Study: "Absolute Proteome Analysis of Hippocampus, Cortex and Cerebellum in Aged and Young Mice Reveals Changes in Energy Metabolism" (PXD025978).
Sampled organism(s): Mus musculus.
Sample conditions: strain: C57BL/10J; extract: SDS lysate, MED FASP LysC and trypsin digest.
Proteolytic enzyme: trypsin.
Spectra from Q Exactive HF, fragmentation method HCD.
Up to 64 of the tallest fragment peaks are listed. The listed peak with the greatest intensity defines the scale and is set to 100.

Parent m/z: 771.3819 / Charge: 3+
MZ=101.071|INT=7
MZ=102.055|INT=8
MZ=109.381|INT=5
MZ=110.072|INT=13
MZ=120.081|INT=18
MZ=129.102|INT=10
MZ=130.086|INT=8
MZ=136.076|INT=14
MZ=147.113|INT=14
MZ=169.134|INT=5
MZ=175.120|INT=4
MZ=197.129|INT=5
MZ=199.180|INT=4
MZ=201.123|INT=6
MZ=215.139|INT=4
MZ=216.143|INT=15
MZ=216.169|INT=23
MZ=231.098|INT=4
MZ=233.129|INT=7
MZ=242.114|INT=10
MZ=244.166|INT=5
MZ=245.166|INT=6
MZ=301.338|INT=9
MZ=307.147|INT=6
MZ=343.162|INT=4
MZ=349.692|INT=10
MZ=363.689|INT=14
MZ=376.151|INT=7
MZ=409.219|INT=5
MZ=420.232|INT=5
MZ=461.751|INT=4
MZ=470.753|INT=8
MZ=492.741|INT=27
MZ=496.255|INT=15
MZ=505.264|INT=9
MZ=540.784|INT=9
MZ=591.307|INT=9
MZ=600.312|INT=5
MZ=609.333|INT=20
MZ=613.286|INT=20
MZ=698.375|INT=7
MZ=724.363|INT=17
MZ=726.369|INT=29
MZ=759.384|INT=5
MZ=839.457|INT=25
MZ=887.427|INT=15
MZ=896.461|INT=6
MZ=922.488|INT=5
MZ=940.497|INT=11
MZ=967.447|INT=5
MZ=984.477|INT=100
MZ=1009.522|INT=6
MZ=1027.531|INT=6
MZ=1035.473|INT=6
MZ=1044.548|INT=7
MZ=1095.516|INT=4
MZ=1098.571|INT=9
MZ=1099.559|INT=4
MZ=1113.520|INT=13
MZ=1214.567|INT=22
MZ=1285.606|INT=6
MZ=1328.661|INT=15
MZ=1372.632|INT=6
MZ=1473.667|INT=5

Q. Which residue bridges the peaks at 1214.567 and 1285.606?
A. Spacing 71.039 -> alanine (A), residue mass 71.037.

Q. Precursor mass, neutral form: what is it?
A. First m/z − 1.00728, then × 3: 2311.124 Da.

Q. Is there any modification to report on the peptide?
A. Modifications to report: none.

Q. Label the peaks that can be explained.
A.
mz,ion
102.055,imm. E
120.081,imm. F
136.076,imm. Y
175.120,y1+
197.129,internal-LT-H2O
201.123,internal-LS
215.139,internal-LT
231.098,internal-TE
307.147,b5++
363.689,b6++
376.151,internal-PYD
409.219,y3+
420.232,b7++
461.751,b8-H2O++
470.753,b8++
492.741,y8++
496.255,y4+
505.264,b9-H2O++
540.784,b10-H2O++
591.307,b11-H2O++
600.312,b11++
609.333,y5+
613.286,b5+
698.375,a6+
724.363,y6+
726.369,b6+
839.457,b7+
887.427,y7+
922.488,b8-H2O+
940.497,b8+
967.447,y8-NH3+
984.477,y8+
1009.522,b9-H2O+
1027.531,b9+
1095.516,y9-H2O+
1098.571,b10+
1113.520,y9+
1214.567,y10+
1285.606,y11+
1328.661,b12+
1372.632,y12+
1473.667,y13+

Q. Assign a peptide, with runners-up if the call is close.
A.
#1 PRMNNILTSATEPYDLSFSR (0.99)

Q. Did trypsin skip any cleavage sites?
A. 1, after R2.